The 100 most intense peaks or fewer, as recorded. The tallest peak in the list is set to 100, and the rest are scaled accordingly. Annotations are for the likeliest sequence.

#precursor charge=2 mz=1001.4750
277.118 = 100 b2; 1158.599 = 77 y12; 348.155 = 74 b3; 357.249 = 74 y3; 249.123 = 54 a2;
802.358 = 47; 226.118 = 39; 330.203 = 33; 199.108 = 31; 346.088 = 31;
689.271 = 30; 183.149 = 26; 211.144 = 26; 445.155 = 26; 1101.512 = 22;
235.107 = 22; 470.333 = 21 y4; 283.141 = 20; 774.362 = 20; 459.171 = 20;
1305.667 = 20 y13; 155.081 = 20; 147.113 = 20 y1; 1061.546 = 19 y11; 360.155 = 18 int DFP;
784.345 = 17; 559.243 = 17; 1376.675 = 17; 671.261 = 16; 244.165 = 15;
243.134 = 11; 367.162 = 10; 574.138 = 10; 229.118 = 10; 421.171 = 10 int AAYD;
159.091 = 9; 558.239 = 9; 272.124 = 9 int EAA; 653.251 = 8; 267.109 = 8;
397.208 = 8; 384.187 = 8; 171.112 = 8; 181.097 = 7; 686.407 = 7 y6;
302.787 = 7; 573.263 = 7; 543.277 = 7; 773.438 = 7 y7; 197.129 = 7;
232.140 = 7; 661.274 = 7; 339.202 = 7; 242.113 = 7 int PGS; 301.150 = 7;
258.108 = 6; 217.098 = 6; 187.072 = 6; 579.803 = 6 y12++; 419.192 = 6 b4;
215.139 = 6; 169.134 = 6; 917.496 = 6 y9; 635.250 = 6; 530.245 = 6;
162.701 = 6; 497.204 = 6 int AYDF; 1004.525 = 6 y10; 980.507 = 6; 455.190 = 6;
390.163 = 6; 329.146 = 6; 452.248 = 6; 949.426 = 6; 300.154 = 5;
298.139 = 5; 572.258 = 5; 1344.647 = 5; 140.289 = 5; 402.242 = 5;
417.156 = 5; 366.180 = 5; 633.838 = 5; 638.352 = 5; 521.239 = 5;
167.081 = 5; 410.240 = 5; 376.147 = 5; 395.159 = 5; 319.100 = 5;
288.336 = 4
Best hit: FEAAYDFPGSGSSSELPLK
Confidence: 99%
Modifications: none
Elemental formula: C91H132N20O31
Theoretical neutral mass: 2000.9367 Da
Error: -0.6 ppm
Explained intensity: 40%
From protein: Myosin-3 (MYO3, P36006)
Protein's organism: Saccharomyces cerevisiae
Measured neutral mass: 2000.935 Da
Residues whose order the peaks leave open: F1-E2, Y5-D6, G11-S12, S14-E15, P17-L18

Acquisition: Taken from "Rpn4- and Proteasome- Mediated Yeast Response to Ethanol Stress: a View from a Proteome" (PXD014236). Sampled organism(s): Saccharomyces cerevisiae. The sample: medium: YPD. Digestion: trypsin. Measured on Q Exactive HF.